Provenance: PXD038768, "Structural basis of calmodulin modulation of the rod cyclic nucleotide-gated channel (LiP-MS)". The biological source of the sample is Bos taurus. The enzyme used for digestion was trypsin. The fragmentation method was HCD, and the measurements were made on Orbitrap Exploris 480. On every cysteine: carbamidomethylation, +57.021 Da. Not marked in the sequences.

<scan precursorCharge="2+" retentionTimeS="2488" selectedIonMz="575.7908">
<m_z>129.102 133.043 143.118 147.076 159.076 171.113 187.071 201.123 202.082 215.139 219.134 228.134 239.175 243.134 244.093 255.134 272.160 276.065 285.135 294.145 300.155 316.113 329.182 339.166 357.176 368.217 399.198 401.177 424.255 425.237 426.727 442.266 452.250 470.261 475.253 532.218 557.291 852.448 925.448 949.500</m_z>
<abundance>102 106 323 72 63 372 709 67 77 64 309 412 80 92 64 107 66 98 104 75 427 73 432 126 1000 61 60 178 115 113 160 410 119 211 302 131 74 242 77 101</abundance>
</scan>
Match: SNPPASVHWR
Confidence: low, 60%
Alternative assignments: none
Observed mass: 1149.567 Da
Peak annotations: 202.082 is b2, 426.727 is y7++, 475.253 is y8++, 852.448 is y7, 949.500 is y8